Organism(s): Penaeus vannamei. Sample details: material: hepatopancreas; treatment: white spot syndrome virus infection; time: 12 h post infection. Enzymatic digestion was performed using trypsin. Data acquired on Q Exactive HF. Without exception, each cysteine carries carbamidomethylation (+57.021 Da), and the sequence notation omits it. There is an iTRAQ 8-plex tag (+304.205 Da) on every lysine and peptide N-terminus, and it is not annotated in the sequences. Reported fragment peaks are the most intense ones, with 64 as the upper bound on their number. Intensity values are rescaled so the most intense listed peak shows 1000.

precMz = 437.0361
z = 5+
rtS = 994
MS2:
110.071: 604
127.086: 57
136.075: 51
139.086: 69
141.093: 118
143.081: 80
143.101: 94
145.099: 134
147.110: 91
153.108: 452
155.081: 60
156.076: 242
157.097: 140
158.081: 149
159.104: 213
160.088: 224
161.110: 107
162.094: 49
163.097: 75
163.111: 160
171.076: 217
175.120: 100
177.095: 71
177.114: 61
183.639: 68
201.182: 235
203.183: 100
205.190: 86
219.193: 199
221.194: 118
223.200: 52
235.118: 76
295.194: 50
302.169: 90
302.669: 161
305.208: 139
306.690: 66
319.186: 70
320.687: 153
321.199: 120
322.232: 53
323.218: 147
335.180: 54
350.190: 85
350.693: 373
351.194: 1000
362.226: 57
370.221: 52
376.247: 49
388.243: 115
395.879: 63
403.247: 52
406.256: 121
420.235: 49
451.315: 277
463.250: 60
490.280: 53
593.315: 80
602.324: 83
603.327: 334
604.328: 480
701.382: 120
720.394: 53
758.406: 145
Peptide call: TPHVADAPN(+0.98)RHNDK (uncertain, 60%); or TPHVADAPNRHN(+0.98)DK (outside chance, 25%); or something unlisted (outside chance, 15%)
Source protein: VWFA domain-containing protein (C7M84_015309, A0A423SR00); Residues: 268-281
Peak identities, taking the likeliest candidate: 451.315 y1, 593.315 y7(2+), 395.879 y7(3+), 406.256 b1, 320.687 b3(2+), 370.221 b4(2+), 463.250 b6(2+), 110.071 imm H, 305.208 tag ion